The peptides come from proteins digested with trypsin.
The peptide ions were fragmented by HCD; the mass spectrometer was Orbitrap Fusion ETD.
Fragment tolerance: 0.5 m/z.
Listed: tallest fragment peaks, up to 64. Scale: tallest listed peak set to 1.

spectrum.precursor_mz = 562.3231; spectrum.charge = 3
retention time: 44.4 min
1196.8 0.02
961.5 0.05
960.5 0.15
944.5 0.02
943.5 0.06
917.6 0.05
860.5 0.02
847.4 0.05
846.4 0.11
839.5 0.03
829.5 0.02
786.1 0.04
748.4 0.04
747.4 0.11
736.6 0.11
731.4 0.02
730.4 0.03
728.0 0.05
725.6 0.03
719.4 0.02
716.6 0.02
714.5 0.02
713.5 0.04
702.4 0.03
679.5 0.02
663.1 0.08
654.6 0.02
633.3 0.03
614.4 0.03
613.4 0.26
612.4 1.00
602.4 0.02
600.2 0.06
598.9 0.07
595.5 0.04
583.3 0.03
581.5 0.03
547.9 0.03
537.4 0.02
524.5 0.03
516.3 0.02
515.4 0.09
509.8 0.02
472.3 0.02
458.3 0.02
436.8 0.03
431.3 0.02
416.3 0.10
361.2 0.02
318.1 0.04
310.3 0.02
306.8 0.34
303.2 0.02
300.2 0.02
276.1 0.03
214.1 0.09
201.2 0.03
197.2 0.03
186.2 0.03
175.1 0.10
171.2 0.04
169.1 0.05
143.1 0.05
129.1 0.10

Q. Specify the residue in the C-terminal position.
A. R, arginine.

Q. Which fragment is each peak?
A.
ion	m/z
y1 +R	175.1
y2 +K	303.2
y3 +L	416.3
y4 +V	515.4
y5 +P	612.4
y5²⁺	306.8
y6 +I	725.6
y7 +N	839.5
y11	1196.8
y11²⁺	598.9
y12²⁺ +K	663.1
y13²⁺ +F	736.6
y14²⁺ +V	786.1
b2 +[+43.0058]-AV	214.1
b3 +F	361.2
b8	846.4
b9 +N	960.5
b10²⁺ +I	537.4
a2	186.2
b14-H2O²⁺ or b14-NH3²⁺	747.4
y4 iso1	516.3
y5 iso1	613.4
b8 iso1	847.4
b9 iso1	961.5

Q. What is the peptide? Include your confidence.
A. [+43.0058]-AVFKGGQDNIPVLKR
Confidence: 85%

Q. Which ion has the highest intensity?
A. Ion y5 is the peak at m/z 612.4: the last 5 residues (PVLKR), charge 1+.

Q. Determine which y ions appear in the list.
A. y1, y2, y3, y4, y5, y6, y7, y11, y12, y13 and y14.

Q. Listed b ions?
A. b2, b3, b8, b9 and b10.